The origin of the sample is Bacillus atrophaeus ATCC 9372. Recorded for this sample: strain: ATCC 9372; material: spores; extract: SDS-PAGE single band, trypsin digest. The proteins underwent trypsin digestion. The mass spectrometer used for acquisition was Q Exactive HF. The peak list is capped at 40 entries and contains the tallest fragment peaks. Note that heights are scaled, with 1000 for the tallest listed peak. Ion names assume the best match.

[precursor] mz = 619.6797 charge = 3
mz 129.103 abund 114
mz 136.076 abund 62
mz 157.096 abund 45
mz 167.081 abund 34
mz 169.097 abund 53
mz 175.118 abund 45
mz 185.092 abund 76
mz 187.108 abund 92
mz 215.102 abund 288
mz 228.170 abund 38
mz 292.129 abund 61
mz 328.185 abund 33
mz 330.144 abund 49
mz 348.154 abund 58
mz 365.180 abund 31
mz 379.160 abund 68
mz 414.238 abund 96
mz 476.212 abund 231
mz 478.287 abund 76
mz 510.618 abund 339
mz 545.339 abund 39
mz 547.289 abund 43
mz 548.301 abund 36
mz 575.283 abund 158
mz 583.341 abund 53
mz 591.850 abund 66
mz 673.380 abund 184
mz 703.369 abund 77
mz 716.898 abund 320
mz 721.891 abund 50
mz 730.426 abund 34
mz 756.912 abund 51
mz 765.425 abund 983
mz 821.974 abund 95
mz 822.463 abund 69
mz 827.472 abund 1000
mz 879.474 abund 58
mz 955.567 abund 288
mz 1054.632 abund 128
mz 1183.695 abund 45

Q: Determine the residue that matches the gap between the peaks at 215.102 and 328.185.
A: Spacing 113.083 -> leucine or isoleucine (L/I), residue mass 113.084.

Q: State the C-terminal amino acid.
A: That is arginine (R).

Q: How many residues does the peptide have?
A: Number of residues: 17.

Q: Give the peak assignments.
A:
ion	m/z
y1	175.118
y5	545.339
y7	730.426
y8	827.472
y8^2+	414.238
y9	955.567
y9^2+	478.287
y10	1054.632
y11^2+	591.850
y12^2+	673.380
y13^2+	716.898
y14^2+	765.425
y14^3+	510.618
y15^2+	821.974
y16^2+	879.474
b2	215.102
b3	328.185
y11-NH3^2+	583.341
y14-NH3^2+	756.912
a2	187.108
internal GV-CO	129.103
internal GV	157.096
internal PS-H2O	167.081
internal PS	185.092
internal VK	228.170
internal YQ	292.129
internal PSY-H2O	330.144
internal PSY	348.154
internal SYQ	379.160
internal PSYQ	476.212
internal PSYQV	575.283
imm(Y)	136.076

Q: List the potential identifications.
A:
  VDIPSYQVKPGQTIGVR | firm